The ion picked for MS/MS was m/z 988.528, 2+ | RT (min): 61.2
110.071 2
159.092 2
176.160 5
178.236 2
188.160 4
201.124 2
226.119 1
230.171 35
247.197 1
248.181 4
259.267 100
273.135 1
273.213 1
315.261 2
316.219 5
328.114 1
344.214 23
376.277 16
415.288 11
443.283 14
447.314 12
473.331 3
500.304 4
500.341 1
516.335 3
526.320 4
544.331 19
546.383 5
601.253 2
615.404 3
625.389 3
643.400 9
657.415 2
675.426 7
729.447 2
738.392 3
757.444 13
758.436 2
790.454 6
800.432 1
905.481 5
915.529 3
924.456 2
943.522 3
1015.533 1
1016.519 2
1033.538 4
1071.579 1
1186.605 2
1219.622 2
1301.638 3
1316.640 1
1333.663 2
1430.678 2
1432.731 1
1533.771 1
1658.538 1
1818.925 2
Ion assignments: y1 = 376.277; y2 = 447.314; y3 = 546.383; y4 = 675.426; y5 = 790.454; y6 = 905.481; y7 = 1033.538; y8 = 1219.622; y9 = 1333.663; y10 = 1432.731; y11 = 1533.771; b1 = 344.214; b2 = 443.283; b3 = 544.331; b4 = 643.400; b5 = 757.444; b6 = 943.522; b7 = 1071.579; b8 = 1186.605; b9 = 1301.638; b10 = 1430.678; y4-H2O = 657.415; y7-H2O = 1015.533; y7-NH3 = 1016.519; y9-NH3 = 1316.640; b3-H2O = 526.320; b4-H2O = 625.389; a1 = 316.219; a2 = 415.288; a3 = 516.335; a4 = 615.404; a5 = 729.447; a6 = 915.529; int. VT = 201.124; Imm-W = 159.092; tag ion = 230.171
Assignment: (+229.16)-NVTVNWQDDEVAK(+229.16)
Assignment confidence: very high, 99%
Intensity explained: 61%; Backbone bonds with an ion: 12 of 12; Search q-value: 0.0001; Protein: Aminopeptidase AmpS (ampS, P39762); Position in protein: 54-66; Taxon: Bacillus subtilis; Order taken from the database: none

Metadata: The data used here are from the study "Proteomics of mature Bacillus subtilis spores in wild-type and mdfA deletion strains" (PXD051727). Sampled organism(s): Bacillus subtilis PY79. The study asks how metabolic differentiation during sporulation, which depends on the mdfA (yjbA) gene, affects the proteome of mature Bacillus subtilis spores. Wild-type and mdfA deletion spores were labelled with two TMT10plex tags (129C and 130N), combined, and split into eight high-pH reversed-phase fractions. Experimental condition: strain: PY79; material: mature spores; extract: high pH reversed-phase peptide fraction; fraction: 3. The digesting enzyme was trypsin. For these measurements the instrument was Orbitrap Fusion.